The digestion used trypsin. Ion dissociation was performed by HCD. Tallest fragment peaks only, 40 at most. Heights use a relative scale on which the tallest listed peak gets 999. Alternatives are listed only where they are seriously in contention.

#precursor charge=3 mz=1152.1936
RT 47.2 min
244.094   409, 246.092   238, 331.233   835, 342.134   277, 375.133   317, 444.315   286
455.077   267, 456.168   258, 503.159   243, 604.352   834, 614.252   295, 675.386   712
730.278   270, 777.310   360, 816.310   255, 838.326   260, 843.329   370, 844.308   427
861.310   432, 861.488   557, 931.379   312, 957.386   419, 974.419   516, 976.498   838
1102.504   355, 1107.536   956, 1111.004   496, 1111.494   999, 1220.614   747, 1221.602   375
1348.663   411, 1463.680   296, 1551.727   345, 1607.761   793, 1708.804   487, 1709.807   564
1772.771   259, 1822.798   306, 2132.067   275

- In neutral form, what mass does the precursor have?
  M = (m/z − 1.00728) × 3 = 3453.559 Da.

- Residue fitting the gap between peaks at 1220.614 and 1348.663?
  The interval measures 128.049 and matches glutamine (Q), residue mass 128.059.

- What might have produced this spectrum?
  MNEEEDLIFLGPDENTGSDQLMDWAC(+57.02)IIAK (99%)

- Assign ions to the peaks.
  y9 at 1107.536, y8 at 976.498, y3 at 331.233, y5 at 604.352, y14 at 1607.761, y10 at 1220.614, y6 at 675.386, y15 isotope at 1709.807, b8 at 974.419, y20++ at 1111.004, y15 at 1708.804, b7-NH3 at 844.308, b8-NH3 at 957.386, y11 at 1348.663, NE internal at 244.094, b7-H2O at 843.329, y20-NH3++ at 1102.504, b3 at 375.133, y12 at 1463.680, y4 at 444.315, EEED internal at 503.159, b2 at 246.092

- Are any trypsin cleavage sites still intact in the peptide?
  Count: 0.

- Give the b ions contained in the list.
  b2, b3 and b8.